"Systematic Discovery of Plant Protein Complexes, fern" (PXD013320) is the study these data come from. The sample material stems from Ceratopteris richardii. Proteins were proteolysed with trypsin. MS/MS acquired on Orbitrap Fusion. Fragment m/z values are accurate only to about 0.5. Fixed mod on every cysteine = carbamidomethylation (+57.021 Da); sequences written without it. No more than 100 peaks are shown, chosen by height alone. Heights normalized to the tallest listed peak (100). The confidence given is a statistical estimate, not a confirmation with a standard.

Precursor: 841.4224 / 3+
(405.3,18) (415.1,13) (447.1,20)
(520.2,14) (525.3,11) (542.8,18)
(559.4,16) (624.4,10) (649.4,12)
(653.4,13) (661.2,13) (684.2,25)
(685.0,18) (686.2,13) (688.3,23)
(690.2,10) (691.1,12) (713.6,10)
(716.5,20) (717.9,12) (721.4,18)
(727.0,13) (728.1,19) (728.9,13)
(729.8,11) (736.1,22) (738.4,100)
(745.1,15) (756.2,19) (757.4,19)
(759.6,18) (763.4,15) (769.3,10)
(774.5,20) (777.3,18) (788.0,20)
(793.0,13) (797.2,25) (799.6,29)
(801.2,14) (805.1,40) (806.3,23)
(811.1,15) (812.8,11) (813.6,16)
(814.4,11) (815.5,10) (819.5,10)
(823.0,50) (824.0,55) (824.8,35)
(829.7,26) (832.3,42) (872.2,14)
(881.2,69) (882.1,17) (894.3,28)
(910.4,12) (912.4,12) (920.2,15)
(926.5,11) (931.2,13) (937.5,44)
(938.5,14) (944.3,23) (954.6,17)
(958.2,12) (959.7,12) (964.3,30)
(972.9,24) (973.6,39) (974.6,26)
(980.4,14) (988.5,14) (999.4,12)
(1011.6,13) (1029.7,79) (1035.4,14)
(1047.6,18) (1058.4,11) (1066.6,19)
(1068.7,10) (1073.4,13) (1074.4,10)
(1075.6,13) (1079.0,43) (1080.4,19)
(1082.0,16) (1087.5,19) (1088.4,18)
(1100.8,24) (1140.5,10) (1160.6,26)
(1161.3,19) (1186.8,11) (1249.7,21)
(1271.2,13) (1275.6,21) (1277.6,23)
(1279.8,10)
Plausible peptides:
1. TTYVLALADVPGTHEFLLM[+15.9949]DDGK, 0.95
Molecular formula: C113H176N26O37S
Calculated monoisotopic mass: 2521.2410 Da
Bond coverage: 10 of 22
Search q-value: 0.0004
From protein: Sedoheptulose-1,7-bisphosphatase, chloroplastic (KP509_06G067900, A0A8T2ULA7)
Observed mass: 2521.245 Da
Residues whose order the peaks leave open: T1-Y3, A8-D9, T13-E15, F16-K23
Interpreted peaks: 738.4 y13^2+, 1029.7 y19^2+, 881.2 y16^2+, 937.5 y17^2+, 1079.0 y20^2+, 1160.6 y21^2+ or b21^2+, 972.9 y18^2+, 788.0 y14^2+, 1047.6 b10, 954.6 y8, 661.2 y11^2+, 649.4 b6, 690.2 y12^2+